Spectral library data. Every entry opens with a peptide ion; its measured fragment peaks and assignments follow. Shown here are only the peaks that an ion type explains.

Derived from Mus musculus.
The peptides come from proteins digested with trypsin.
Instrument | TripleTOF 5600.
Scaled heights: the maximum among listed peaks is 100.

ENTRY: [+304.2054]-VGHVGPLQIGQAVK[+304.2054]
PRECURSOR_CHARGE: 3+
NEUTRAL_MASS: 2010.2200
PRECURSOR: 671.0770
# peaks
110.070 <63>(Imm-H) 305.210 <46>(whole tag) 404.280 <42>(b1) 451.314 <100>(y1) 461.296 <46>(b2)
482.797 <16>(b7++) 550.387 <21>(y2) 570.367 <26>(a3) 598.359 <90>(b3) 603.373 <13>(b9++)
621.424 <40>(y3) 697.427 <50>(b4) 754.447 <30>(b5) 806.503 <60>(y5) 919.589 <18>(y6)
1092.647 <71>(b8) 1262.756 <24>(b10) 1390.816 <15>(b11)
Confidence: almost certain

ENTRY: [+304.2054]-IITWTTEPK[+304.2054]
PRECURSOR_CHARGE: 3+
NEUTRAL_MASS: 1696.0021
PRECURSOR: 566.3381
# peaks
102.056 <8>(Imm-E) 159.092 <65>(Imm-W) 274.688 <15>(y2++) 305.210 <34>(whole tag) 390.298 <16>(a1)
418.293 <100>(b1) 451.312 <60>(y1) 503.388 <7>(a2) 531.379 <47>(b2) 548.369 <91>(y2)
604.431 <4>(a3) 614.411 <39>(b3-H2O) 632.424 <45>(b3) 800.477 <3>(b4-H2O) 818.518 <5>(b4)
901.541 <9>(b5-H2O) 1002.576 <6>(b6-H2O)
Confidence: almost certain

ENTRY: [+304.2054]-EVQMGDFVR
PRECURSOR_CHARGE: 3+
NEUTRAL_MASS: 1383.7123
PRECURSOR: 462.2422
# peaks
101.070 <7>(Imm-Q) 102.055 <13>(Imm-E) 104.052 <15>(Imm-M) 158.093 <33>(y1-NH3) 159.099 <10>(y1-NH3 M+1)
175.118 <96>(y1) 257.160 <9>(y2-NH3) 304.095 <10>(MGD internal) 305.210 <60>(whole tag) 320.124 <8>(GDF internal)
406.259 <13>(a1) 421.253 <22>(y3) 434.253 <100>(b1) 505.325 <9>(a2) 533.319 <25>(b2)
536.280 <8>(y4) 593.304 <30>(y5) 724.341 <28>(y6) 835.379 <8>(y7-NH3)
Confidence: almost certain